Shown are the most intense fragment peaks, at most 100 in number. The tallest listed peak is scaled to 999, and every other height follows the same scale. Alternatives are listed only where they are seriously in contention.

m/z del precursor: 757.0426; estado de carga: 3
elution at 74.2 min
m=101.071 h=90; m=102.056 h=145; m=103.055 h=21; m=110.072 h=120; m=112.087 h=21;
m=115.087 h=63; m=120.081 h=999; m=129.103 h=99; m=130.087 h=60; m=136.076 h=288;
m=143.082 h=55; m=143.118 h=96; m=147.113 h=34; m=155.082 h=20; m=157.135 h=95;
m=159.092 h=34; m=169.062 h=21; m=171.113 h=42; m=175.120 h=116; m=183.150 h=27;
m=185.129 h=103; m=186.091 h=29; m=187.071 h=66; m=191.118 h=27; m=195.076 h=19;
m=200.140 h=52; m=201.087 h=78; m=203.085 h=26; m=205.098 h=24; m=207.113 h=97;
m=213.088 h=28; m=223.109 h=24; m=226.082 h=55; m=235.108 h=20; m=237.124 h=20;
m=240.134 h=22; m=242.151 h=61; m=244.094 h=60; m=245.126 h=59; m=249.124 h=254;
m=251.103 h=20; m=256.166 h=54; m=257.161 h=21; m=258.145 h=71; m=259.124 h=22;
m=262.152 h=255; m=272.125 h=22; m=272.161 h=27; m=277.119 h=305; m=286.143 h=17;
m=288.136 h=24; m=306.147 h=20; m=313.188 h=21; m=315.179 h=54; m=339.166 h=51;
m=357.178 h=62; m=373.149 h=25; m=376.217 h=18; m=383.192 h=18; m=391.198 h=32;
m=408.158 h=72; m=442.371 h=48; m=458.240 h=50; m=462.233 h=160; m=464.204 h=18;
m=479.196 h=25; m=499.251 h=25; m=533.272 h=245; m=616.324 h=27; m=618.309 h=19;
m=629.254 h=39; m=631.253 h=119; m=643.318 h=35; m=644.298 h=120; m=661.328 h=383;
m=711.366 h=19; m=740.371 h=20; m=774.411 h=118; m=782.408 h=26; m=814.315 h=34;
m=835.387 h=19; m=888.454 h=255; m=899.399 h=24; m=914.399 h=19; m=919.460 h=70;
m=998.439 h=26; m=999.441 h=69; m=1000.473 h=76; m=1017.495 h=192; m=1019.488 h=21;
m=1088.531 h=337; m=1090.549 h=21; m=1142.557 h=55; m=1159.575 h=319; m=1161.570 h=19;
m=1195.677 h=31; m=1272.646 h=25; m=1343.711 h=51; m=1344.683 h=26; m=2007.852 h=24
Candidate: FEMAYNGIAIAAENLQAAESR (probable)
Modifications: none | Error: +9.5 ppm | Matched intensity: 77% | Backbone bonds with an ion: 16 of 20 | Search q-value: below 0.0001
Annotated peaks: 101.071 immonium Q; 102.056 immonium E; 112.087 immonium R-NH3; 115.087 AA-CO internal; 120.081 immonium F; 136.076 immonium Y; 143.082 AA internal; 143.118 GI-CO internal; 157.135 IA-CO internal; 171.113 GI internal; 175.120 y1+; 185.129 IA internal; 201.087 AE internal; 203.085 MA internal; 207.113 AY-CO internal; 223.109 y4-NH3++; 226.082 EN-H2O internal; 235.108 AY internal; 242.151 LQ internal; 244.094 EN internal; 245.126 y2-NH3+; 249.124 a2+; 256.166 AIA internal; 262.152 y2+; 272.125 AAE internal; 277.119 b2+; 313.188 LQA internal; 339.166 ENL-H2O internal; 357.178 ENL internal; 391.198 y3+; 408.158 b3+; 462.233 y4+; 479.196 b4+; 533.272 y5+; 643.318 y6-H2O+; 644.298 y6-NH3+; 661.328 y6+; 774.411 y7+; 888.454 y8+; 1000.473 y9-NH3+; 1017.495 y9+; 1088.531 y10+; 1142.557 y11-NH3+; 1159.575 y11+; 1272.646 y12+; 1343.711 y13+

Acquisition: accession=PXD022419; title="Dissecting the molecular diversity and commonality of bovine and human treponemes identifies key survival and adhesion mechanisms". Conditions of this sample: material: cell pellet. Digestion: trypsin. Measurements were performed with Q Exactive as the instrument.